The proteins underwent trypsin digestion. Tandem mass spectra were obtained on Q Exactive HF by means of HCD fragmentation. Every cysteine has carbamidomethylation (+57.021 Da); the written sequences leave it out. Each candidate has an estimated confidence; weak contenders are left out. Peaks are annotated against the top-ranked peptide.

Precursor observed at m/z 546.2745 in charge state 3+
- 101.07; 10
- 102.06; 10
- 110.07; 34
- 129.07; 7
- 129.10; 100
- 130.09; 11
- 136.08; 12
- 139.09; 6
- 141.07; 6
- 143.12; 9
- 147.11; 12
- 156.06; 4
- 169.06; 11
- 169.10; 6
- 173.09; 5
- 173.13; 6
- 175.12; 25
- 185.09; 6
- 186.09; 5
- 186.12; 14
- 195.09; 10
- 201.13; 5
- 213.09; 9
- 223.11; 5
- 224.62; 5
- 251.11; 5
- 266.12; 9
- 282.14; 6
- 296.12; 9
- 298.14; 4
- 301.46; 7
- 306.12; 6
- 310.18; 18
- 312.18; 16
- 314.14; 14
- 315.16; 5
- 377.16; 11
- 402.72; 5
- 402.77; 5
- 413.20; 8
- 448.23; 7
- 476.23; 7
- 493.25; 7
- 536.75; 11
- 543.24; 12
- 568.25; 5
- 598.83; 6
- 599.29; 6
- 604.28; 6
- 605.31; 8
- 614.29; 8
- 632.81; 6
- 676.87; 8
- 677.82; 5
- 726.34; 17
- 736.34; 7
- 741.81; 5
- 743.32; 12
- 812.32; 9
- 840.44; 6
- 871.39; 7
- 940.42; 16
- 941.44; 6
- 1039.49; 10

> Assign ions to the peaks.
102.06 -> imm E; 129.10 -> y1-H2O; 130.09 -> y1-NH3; 136.08 -> imm Y; 147.11 -> y1; 169.10 -> b2-NH3; 186.12 -> b2; 310.18 -> y2; 413.20 -> internal PDTV; 568.25 -> y4; 677.82 -> y11^2; 726.34 -> y12^2; 812.32 -> y6; 940.42 -> y7; 1039.49 -> y8

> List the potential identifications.
GKPDTVVKEDEEYK
Chance of being right: 99%

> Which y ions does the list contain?
y1, y2, y4, y6, y7, y8, y11 and y12.

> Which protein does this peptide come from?
Acetyl-CoA acetyltransferase, mitochondrial (ACAT1, A0A4X1UYA3), residues 291 to 304.

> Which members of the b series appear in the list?
b2.

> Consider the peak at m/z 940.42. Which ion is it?
It is y7 at m/z 940.42: the last 7 residues (KEDEEYK), charge 1+.